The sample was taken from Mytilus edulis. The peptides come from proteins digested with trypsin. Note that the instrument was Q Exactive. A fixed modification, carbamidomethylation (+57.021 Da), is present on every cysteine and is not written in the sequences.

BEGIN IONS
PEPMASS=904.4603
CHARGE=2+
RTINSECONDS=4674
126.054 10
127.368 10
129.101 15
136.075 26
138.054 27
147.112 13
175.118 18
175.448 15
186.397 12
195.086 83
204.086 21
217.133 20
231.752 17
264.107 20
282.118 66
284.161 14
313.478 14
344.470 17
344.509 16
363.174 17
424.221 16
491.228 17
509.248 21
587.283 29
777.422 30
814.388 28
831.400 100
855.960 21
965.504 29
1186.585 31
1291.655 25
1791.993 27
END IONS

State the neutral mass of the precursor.
Neutral mass: 1806.906 Da; formula: (m/z − 1.00728) × 2.

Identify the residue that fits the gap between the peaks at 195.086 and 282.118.
The step is 87.032; serine (S) has residue mass 87.032 and matches it.

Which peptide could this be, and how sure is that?
- GHSVAGIINQPFYNYK (prob. 0.99)

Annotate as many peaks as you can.
mz,ion
129.101,y1-H2O
136.075,imm Y
147.112,y1
195.086,b2
264.107,b3-H2O
282.118,b3
363.174,b4-H2O
424.221,y3
491.228,b6-H2O
509.248,b6
587.283,y4
814.388,y6-NH3
831.400,y6
1186.585,y9

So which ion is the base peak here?
The signal at m/z 831.400 is annotated y6: the last 6 residues (PFYNYK), charge 1+.

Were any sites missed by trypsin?
It has none.

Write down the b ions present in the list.
b2, b3 and b6.

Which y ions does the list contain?
y1, y3, y4, y6 and y9.